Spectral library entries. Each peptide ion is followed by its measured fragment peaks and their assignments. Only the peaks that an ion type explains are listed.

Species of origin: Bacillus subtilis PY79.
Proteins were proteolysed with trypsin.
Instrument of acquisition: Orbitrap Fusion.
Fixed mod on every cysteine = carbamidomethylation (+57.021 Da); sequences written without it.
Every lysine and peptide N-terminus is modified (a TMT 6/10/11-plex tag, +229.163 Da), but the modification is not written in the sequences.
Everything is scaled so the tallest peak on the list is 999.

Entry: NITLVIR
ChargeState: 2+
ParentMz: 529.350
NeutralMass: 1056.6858
mz_values: [158.093,175.119,230.171,271.177,288.204,314.208,316.219,344.214,370.246,429.304,457.298,500.355,540.337,558.347,601.405,643.437,653.421,671.431,714.490,742.505,770.500,1057.690]
intensity_values: [22,151,181,42,16,10,14,63,12,21,53,13,35,140,38,28,38,243,43,20,174,999]
ann: ["y(1)-NH3","y(1)","tag ion","y(2)-NH3","y(2)","internal TLV","a(1)","b(1)","y(3)-NH3","a(2)","b(2)","y(4)","b(3)-H2O","b(3)","y(5)","a(4)","b(4)-H2O","b(4)","y(6)","a(5)","b(5)","precursor"]
Chance of being right: 99%

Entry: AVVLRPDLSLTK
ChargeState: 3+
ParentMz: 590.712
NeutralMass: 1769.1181
mz_values: [230.171,273.214,301.209,376.277,400.278,477.325,499.346,612.431,677.442,740.537,751.506,768.532,790.527,905.553,963.586,980.613,1002.607,1093.698,1141.688,1265.820,1271.793,1293.810,1370.863,1394.856,1469.933,1770.133]
intensity_values: [110,15,38,61,61,77,93,48,78,14,84,72,120,16,47,305,97,13,17,47,12,18,27,18,55,999]
ann: ["tag ion","a(1)","b(1)","y(1)","b(2)","y(2)","b(3)","b(4)","y(4)","a(5)","b(5)-NH3","b(5)","y(5)","y(6)","b(7)-NH3","b(7)","y(7)","b(8)","y(8)-NH3","a(10)","y(9)","b(10)","y(10)","b(11)","y(11)","precursor"]
Chance of being right: 99%

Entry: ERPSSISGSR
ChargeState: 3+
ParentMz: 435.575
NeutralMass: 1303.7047
mz_values: [112.087,145.061,173.129,175.119,201.124,230.171,245.125,258.161,302.146,319.174,331.218,359.213,389.178,393.719,406.205,429.572,484.773,498.289,519.289,522.291,565.806,606.321,682.373,693.355,769.405,790.408,1304.713]
intensity_values: [86,38,73,214,50,102,43,139,56,47,45,75,74,91,571,58,53,420,145,87,51,133,100,200,195,420,999]
ann: ["immonium R-NH3","internal SG","internal SI-CO","y(1)","internal SI","tag ion","y(2)-NH3","b(2)++","y(3)-NH3","y(3)","a(1)","b(1)","y(4)-NH3","b(5)++","y(4)","precursor-H2O+++","b(7)-H2O++","b(2)-NH3","y(5)","b(8)++","b(9)++","y(6)","b(4)-NH3","y(7)","b(5)-NH3","y(8)","precursor"]
Chance of being right: 99%

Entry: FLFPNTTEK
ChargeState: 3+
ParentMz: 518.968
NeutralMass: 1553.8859
mz_values: [120.081,175.108,184.109,185.093,203.103,212.104,230.171,295.141,313.152,349.245,376.277,377.240,462.330,487.310,490.325,505.320,588.358,606.369,609.398,637.394,689.406,707.416,803.450,804.436,820.495,821.461,848.490,900.502,901.487,918.512,931.528]
intensity_values: [189,12,11,24,18,100,219,38,14,65,417,345,123,129,865,466,29,302,225,999,18,118,67,71,22,52,147,38,40,12,23]
ann: ["immonium F","internal TT-CO","internal PN-CO","internal TT-H2O","internal TT","internal PN","tag ion","internal PNT-H2O","internal PNT","a(1)","y(1)","b(1)","a(2)","y(2)-H2O","b(2)","y(2)","y(3)-H2O","y(3)","a(3)","b(3)","y(4)-H2O","y(4)","y(5)-H2O","y(5)-NH3","a(5)","y(5)","b(5)","y(6)-H2O","y(6)-NH3","y(6)","b(6)-H2O"]
Chance of being right: 99%

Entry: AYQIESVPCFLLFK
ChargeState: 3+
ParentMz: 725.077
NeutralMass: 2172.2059
mz_values: [120.081,136.076,230.097,230.171,233.166,258.092,261.161,273.214,280.113,301.209,308.108,376.277,405.161,421.192,436.278,464.273,518.246,523.346,564.338,592.332,636.431,677.422,688.393,705.417,749.516,806.465,834.459,893.496,896.583,903.481,921.491,992.565,1002.549,1020.560,1056.616,1153.667]
intensity_values: [246,71,168,370,42,457,33,33,83,131,33,606,341,39,46,234,132,999,120,993,684,78,32,435,297,93,633,103,243,894,788,130,331,322,93,379]
ann: ["immonium F","immonium Y","internal PC-CO","tag ion","internal FL-CO","internal PC","internal FL","a(1)","internal CF-CO","b(1)","internal CF","y(1)","internal PCF","internal CFL","a(2)","b(2)","internal PCFL","y(2)","a(3)","b(3)","y(3)","a(4)","b(4)-NH3","b(4)","y(4)","a(5)","b(5)","a(6)","y(5)","b(6)-H2O","b(6)","a(7)","b(7)-H2O","b(7)","y(6)","y(7)"]
Chance of being right: 99%

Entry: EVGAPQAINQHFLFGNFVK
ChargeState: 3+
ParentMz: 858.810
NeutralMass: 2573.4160
mz_values: [101.071,110.072,120.081,226.119,228.135,230.171,243.110,257.141,261.160,285.135,297.157,319.141,331.219,359.214,376.277,380.168,398.220,410.241,430.288,458.283,475.346,515.304,524.283,527.237,558.347,586.342,622.414,652.344,678.866,683.395,719.433,736.457,783.458,793.479,811.453,854.496,882.490,940.547,967.579,995.574,1036.609,1053.630,1109.617,1200.698,1209.675,1220.652,1237.675,1337.759,1346.741,1357.720,1374.736]
intensity_values: [18,349,50,160,26,407,30,67,17,75,100,49,53,187,419,30,17,23,28,109,159,230,32,26,142,999,118,31,23,69,18,75,62,332,541,82,782,385,34,239,23,252,210,165,26,39,297,60,77,63,107]
ann: ["immonium Q","immonium H","immonium F","internal PQ","internal IN","tag ion","internal NQ","internal HF-CO","internal FL","internal HF","internal APQ","internal FGN","a(1)","b(1)","y(1)","internal NQH","internal HFL","internal PQAI","a(2)","b(2)","y(2)","b(3)","internal PQAIN","internal NQHF","a(4)","b(4)","y(3)","internal PQAINQ","b(11)-H2O++","b(5)","y(4)-NH3","y(4)","a(6)","y(5)","b(6)","a(7)","b(7)","y(6)","a(8)","b(8)","y(7)-NH3","y(7)","b(9)","y(8)","a(10)","b(10)-NH3","b(10)","y(9)","a(11)","b(11)-NH3","b(11)"]
Chance of being right: 99%